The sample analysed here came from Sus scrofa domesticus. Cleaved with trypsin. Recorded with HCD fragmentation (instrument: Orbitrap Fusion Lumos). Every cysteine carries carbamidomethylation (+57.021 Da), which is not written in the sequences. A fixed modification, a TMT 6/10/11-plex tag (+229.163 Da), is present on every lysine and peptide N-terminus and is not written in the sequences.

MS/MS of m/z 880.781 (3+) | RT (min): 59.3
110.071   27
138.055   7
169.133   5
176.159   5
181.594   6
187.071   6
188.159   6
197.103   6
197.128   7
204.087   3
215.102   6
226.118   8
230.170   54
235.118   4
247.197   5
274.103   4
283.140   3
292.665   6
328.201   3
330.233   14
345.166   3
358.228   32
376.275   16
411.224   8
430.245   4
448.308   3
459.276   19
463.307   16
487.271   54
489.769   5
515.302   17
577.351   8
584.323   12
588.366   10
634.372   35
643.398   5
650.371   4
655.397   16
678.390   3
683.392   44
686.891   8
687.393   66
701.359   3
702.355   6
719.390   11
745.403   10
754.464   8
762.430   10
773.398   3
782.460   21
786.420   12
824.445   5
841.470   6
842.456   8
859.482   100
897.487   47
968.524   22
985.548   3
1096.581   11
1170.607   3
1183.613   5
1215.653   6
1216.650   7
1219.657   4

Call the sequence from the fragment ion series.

Precursor m/z = 880.781, charge = 3+, neutral mass = 2639.321 Da.

From the C-terminus, the y series, with water plus one proton (19.018) as its origin:
y1 376.275: +357.257 = K(+229.16)
y2 463.307: +87.032 = S
y3 577.351: +114.044 = N
y4 634.372: +57.021 = G
y5 762.430: +128.058 = Q
y6 859.482: +97.052 = P
y(n) 1170.607: +311.125 = a gap of unknown composition
Subtracting the last y ion from MH+: 1469.72 = a gap of unknown composition

b ladder, starting at 1.007 for a proton, read from the N-terminus:
b1 358.228: +357.221 = Q with the terminal +229.16
b2 487.271: +129.043 = E
b3 584.323: +97.052 = P
b4 683.392: +99.069 = V
b5 782.460: +99.068 = V
b6 897.487: +115.027 = D
b7 968.524: +71.037 = A
b8 1096.581: +128.057 = Q
b9 1183.613: +87.032 = S

Joining the ladders at b 1183.613 and y 1170.607: 287.12 = a gap that could be T + W

That gives QEPVVDAQS[287.12 Da][311.125 Da]PQGNSK; these steps do not settle the rest.

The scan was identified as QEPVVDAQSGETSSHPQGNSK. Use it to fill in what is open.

Gap 287.12 -> GET (287.112)
Gap 311.125 -> SSH (311.123)
Its calculated mass is 2639.319 Da, and the precursor gives 2639.321.

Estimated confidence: 0.99
Matched peaks: 859.48 = y6 | 230.17 = tag ion | 487.27 = b2 | 897.49 = b6 | 683.39 = b4 | 634.37 = y4 | 358.23 = b1 | 110.07 = imm. H | 968.52 = b7 | 782.46 = b5 | 459.28 = a2 | 463.31 = y2 | 376.28 = y1 | 655.40 = a4 | 330.23 = a1 | 584.32 = b3 | 1096.58 = b8 | 762.43 = y5 | 745.40 = y5-NH3 | 577.35 = y3 | 754.46 = a5 | 226.12 = internal PQ | 842.46 = y6-NH3 | 411.22 = internal PVVD | 197.13 = internal PV | 215.10 = internal VD | 187.07 = internal DA | 841.47 = y6-H2O | 489.77 = y7-H2O++ | 169.13 = internal PV-CO | 1183.61 = b9 | 235.12 = internal HP | 274.10 = internal SGE | 430.25 = y6++ | 1170.61 = y9 | 283.14 = internal PQG